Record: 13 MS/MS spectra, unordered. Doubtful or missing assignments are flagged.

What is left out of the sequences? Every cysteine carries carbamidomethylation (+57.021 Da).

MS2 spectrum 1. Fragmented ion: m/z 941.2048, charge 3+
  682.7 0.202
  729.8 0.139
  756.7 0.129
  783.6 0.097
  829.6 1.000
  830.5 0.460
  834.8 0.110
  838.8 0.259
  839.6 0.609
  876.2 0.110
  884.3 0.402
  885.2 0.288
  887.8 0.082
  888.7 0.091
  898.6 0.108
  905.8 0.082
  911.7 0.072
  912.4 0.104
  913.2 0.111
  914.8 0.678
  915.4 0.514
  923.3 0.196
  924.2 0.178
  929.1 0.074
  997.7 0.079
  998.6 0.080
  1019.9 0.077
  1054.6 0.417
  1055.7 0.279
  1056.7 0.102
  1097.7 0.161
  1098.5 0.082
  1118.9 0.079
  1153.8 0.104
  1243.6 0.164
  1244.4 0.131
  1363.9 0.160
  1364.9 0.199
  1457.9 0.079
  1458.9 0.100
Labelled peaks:
y7+	783.6
y8+	898.6
y9+	997.7
y10+	1054.6
y11+	1153.8
y13+	1363.9
y13++	682.7
b8+	839.6
b13+	1457.9
b13++	729.8
b15++	834.8
b16++	884.3
b17++	912.4
b19++	1019.9
y10+ M+1	1055.7
Shortlist: {"AKIIKDVAENEVFPLVGVDPLIEIAK selected as M+1": 0.85, "something unlisted": 0.15}

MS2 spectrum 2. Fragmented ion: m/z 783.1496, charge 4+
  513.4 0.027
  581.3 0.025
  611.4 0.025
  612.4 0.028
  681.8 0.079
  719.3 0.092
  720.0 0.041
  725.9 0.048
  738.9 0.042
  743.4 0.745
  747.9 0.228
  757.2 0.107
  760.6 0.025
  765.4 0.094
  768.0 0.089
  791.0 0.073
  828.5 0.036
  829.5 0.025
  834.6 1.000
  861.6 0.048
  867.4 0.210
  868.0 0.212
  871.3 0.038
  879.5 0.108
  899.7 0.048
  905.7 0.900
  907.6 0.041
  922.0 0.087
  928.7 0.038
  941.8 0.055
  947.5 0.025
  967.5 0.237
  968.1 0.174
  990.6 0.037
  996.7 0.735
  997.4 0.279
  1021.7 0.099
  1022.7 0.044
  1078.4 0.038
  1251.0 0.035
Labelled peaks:
y15++	871.3
y16++	928.7
y17++	1021.7
y18+++	719.3
y22+++	867.4
y24+++	967.5
y13-H2O++	768.0
b6-H2O+	611.4
b7-NH3+	743.4
Shortlist: {"AASWNVMTLIWDSTYLRFLANGKEVSR selected as M+1": 0.55, "AASWNVMTLIWDSTYLRFLAN[+0.9840]GKEVSR": 0.20, "something unlisted": 0.25}

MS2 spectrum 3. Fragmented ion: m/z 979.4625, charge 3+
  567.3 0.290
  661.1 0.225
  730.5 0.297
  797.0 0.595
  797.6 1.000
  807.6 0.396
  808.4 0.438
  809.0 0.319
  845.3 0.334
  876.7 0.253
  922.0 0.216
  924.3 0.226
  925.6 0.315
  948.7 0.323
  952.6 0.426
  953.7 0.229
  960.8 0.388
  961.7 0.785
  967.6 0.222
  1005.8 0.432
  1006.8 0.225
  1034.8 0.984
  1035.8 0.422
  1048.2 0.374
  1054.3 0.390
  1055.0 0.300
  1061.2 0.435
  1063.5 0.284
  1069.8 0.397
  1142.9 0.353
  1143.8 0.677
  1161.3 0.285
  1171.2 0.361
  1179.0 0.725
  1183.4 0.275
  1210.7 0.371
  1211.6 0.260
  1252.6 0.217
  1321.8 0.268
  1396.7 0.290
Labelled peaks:
y6+	807.6
y14++	797.0
y18++	1005.8
y19++	1069.8
y20++	1142.9
y21++	1179.0
y11-H2O+	1321.8
b18-H2O++	948.7
b23++ or y22++	1252.6
Shortlist: {"CGTNFAFQGNMDPGVLFGSKDFIEKR selected as M+1": 0.85, "something unlisted": 0.15}

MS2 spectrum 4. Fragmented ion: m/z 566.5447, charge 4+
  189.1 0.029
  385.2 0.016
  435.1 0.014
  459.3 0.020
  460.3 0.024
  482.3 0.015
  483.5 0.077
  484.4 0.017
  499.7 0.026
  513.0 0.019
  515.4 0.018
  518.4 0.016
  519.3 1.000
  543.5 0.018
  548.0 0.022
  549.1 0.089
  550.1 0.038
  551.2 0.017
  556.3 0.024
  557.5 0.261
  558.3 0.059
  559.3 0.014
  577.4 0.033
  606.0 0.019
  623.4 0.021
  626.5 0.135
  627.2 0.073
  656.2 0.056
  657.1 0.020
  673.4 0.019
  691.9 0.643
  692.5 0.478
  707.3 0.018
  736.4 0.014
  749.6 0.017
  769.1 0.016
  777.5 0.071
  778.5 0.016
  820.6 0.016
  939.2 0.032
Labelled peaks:
y9++	549.1
y13+++	499.7
y14++	777.5
y15+++	556.3
y17++	939.2
y17+++	626.5
b2+	189.1
b6-H2O+	577.4
y12++ or y19+++	691.9
Shortlist: {"STPVPIIGNGDILTHYEAHAR selected as M+2": 0.85, "something unlisted": 0.15}

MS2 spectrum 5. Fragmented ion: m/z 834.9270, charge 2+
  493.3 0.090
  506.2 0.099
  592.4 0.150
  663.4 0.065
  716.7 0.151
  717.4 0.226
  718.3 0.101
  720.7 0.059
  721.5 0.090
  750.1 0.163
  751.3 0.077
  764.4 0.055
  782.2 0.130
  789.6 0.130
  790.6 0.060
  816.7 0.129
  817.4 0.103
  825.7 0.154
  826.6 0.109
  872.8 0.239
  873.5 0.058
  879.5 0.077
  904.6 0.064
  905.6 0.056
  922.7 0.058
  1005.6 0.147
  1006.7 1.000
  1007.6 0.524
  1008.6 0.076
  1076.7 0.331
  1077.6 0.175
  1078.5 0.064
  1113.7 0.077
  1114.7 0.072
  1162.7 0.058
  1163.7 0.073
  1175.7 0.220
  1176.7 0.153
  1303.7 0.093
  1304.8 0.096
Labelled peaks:
y4+	506.2
y7+	789.6
y8+	904.6
y9+	1005.6
y10+	1076.7
y11+	1175.7
y12+	1303.7
b5+	493.3
b6+	592.4
b7+	663.4
b8+	764.4
b9+	879.5
b12+	1162.7
p-H2O++	825.7
y7+ M+1	790.6
y10+ M+1	1077.6
y11+ M+1	1176.7
y12+ M+1	1304.8
Shortlist: {"GLGHQVATDALVAMER selected as M+1": 0.99}

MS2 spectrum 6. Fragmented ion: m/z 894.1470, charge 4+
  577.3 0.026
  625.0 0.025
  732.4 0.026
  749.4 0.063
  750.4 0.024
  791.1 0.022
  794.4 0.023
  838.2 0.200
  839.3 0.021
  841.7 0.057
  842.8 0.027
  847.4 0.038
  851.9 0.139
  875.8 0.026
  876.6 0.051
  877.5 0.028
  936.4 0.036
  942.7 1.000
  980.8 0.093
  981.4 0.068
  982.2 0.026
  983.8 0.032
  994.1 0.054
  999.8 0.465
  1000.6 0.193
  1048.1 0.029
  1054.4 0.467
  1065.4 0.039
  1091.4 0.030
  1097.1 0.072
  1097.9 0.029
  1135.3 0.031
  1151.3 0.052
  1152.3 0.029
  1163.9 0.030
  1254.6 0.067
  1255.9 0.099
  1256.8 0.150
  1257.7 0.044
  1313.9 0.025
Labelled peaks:
y17++	983.8
y22++	1255.9
y22+++	838.2
y23++	1313.9
y26+++	980.8
y27+++	999.8
b5+	577.3
b7+	749.4
b7-NH3+	732.4
b12-H2O+	1254.6
b7+ M+1	750.4
Shortlist: {"GINEYGDPTDPLGDYNAVGTHLQCHNAPNNYR selected as M+1": 0.45, "GINEYGDPTDPLGDYNAVGTHLQCHN[+0.9840]APNNYR": 0.10, "GINEYGDPTDPLGDYNAVGTHLQCHNAPN[+0.9840]NYR": 0.10, "GINEYGDPTDPLGDYNAVGTHLQCHNAPNN[+0.9840]YR": 0.10, "something unlisted": 0.25}

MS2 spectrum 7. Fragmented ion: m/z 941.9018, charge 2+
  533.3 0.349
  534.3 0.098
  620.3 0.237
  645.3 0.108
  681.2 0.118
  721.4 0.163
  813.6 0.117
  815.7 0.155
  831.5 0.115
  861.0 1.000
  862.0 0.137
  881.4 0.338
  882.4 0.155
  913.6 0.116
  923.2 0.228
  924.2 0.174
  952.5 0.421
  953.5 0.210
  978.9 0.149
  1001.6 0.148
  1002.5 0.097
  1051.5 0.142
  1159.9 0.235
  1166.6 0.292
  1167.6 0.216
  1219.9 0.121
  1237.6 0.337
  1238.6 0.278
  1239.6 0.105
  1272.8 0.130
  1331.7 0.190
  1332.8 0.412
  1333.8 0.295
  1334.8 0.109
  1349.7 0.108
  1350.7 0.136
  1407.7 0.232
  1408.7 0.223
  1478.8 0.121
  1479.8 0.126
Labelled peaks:
y4+	533.3
y5+	620.3
y6+	721.4
y7+	881.4
y8+	952.5
y9+	1051.5
y10+	1166.6
y11+	1237.6
y12+	1350.7
y13+	1407.7
y14+	1478.8
b6+	645.3
b8+	831.5
b10+	1001.6
b13+	1349.7
y4+ M+1	534.3
y7+ M+1	882.4
y8+ M+1	953.5
b10+ M+1	1002.5
y10+ M+1	1167.6
y11+ M+1	1238.6
y13+ M+1	1408.7
y14+ M+1	1479.8
Shortlist: {"CGWAGLADVACTSPTCR selected as M+1": 0.99}

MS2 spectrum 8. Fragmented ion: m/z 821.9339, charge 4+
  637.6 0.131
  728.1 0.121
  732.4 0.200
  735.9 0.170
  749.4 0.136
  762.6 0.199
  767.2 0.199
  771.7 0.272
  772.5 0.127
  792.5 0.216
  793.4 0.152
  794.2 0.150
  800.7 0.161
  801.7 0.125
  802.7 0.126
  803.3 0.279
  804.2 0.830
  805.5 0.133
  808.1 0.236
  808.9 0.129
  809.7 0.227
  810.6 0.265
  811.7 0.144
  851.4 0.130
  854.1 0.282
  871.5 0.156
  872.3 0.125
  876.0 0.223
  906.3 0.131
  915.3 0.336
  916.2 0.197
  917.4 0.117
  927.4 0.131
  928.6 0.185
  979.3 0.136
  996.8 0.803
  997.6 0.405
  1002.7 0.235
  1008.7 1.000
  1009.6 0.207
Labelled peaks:
y15++	915.3
y16++	996.8
y26+++	1008.7
b13++	728.1
b14++ or y12++	771.7
b16++ or y14++	871.5
Shortlist: {"FLSGYNKPIASIYSTVLQELLVQQHFMR selected as M+2": 0.40, "something unlisted": 0.60}

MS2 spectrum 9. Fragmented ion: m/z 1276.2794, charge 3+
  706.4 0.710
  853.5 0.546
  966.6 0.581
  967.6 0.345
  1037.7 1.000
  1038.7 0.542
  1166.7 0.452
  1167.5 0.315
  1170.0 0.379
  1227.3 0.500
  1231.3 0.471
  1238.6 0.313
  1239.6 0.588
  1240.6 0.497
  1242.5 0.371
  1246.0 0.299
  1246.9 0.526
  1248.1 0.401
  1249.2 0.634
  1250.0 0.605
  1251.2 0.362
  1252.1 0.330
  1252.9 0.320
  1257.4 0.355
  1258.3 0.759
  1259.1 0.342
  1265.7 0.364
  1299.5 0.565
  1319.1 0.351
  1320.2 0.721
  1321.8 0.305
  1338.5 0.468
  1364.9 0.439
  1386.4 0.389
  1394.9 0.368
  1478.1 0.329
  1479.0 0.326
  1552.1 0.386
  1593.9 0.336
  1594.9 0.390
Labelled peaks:
y8+	706.4
y9+	853.5
y10+	966.6
y11+	1037.7
y13+	1265.7
y14+	1364.9
y16+	1593.9
b21++	1231.3
b23++	1338.5
b24++	1394.9
y10+ M+1	967.6
y11+ M+1	1038.7
Shortlist: {"KQEFEGVSYTIEELTENSFNDVDIALFSAGGSISK selected as M+2": 0.85, "something unlisted": 0.15}

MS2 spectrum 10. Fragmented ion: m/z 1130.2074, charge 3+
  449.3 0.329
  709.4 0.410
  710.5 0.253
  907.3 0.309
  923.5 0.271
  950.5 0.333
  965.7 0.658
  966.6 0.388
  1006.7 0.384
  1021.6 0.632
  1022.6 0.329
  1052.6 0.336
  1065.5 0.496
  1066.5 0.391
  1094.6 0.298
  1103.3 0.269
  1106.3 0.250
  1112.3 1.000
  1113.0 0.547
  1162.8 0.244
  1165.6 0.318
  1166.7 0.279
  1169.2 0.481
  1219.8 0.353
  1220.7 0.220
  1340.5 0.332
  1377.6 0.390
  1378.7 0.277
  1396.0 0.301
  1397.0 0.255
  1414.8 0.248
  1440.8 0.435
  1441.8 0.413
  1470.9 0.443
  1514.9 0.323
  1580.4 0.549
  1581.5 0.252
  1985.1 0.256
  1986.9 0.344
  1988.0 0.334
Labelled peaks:
y4+	449.3
y6+	709.4
y8+	923.5
y9+	1052.6
y10+	1165.6
y18++	1006.7
y21++	1162.8
b7+	950.5
b8+	1065.5
b11+	1377.6
b20++	1169.2
b23++	1340.5
b25++	1470.9
b17-H2O++	965.7
b8+ M+1	1066.5
y10+ M+1	1166.7
b11+ M+1	1378.7
Shortlist: {"NPFYELWDPTNPATTTVFQ[+0.9840]LEDVFLSNTK": 0.65, "NPFYELWDPTN[+0.9840]PATTTVFQLEDVFLSNTK": 0.05, "something unlisted": 0.30}

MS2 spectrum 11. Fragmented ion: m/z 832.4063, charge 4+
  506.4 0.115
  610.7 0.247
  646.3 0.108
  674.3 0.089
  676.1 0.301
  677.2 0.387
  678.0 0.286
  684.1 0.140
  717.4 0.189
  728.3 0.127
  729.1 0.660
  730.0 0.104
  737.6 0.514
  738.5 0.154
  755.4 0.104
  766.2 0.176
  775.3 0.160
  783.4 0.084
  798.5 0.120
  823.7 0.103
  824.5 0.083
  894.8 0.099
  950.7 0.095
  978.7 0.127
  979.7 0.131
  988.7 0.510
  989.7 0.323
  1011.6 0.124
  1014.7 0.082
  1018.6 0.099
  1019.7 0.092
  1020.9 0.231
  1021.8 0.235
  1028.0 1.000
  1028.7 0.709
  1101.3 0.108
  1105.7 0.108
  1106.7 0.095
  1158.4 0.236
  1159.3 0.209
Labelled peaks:
y6+	646.3
y7+	783.4
y9+	1011.6
y9++	506.4
y12++	676.1
y18++	978.7
y21++	1101.3
y28+++	1020.9
b18++	988.7
b21++	1158.4
b18-H2O++	979.7
b19-H2O++ or b28+++	1028.0
Shortlist: {"HKVDHYVFVSSAGAYKADPIEPMHVEGDAR selected as M+1": 0.80, "something unlisted": 0.20}

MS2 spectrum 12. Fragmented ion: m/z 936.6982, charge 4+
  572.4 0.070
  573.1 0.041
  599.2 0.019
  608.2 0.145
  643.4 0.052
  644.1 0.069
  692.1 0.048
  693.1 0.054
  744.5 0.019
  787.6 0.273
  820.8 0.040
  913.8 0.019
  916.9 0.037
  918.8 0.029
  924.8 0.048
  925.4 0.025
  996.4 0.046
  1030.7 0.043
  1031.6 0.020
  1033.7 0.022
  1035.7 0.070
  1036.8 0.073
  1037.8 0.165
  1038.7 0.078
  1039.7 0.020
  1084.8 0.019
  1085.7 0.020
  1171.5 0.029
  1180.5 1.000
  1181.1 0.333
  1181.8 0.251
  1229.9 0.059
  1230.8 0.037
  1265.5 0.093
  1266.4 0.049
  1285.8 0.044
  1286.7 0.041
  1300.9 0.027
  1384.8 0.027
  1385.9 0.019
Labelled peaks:
y20++	1180.5
y21++	1229.9
y22++	1265.5
y23++	1300.9
b7+	744.5
b10+	1030.7
b12++	608.2
b13+	1285.8
b14+	1384.8
b10+ M+1	1031.6
b13+ M+1	1286.7
b14+ M+1	1385.9
Shortlist: {"IGLSNCVGTQLAAVPDTDQFLFMERPQSNHPDGK selected as M+1": 0.50, "IGLSNCVGTQLAAVPDTDQFLFMERPQSN[+0.9840]HPDGK": 0.05, "something unlisted": 0.45}

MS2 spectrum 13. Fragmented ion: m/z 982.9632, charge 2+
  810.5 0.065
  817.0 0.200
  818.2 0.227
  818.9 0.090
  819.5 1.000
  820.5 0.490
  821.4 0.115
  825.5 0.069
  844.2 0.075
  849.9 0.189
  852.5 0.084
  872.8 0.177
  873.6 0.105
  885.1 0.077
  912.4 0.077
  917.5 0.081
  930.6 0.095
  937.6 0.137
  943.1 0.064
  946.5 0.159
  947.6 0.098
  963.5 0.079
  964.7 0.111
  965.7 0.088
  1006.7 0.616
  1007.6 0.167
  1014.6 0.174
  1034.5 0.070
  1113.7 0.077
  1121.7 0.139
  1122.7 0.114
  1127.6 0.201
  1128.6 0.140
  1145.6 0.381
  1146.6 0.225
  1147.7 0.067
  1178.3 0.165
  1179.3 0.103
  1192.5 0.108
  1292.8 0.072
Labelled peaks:
y7+	819.5
y8+	947.6
y9+	1034.5
y10+	1121.7
y15++	818.2
b9+	930.6
b11+	1145.6
b8-H2O+	825.5
b9-H2O+	912.4
b11-H2O+	1127.6
y7+ M+1	820.5
y10+ M+1	1122.7
b11+ M+1	1146.6
Shortlist: {"ETVLGEDVSSQPPPMSYK selected as M+1": 0.90}

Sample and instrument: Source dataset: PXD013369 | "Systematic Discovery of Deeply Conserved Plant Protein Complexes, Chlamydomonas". The sample material stems from Chlamydomonas reinhardtii. Experimental condition: run type: fraction series; strain: UTEX 2337 (cell wall-less); material: whole cells; extract: nuclear extract (CelLytic PN kit); method: size exclusion fractionation (BioSep-SEC-s4000), Orbitrap Fusion; fraction: 34. Proteins were digested with trypsin. Fragment tolerance: 0.5 m/z.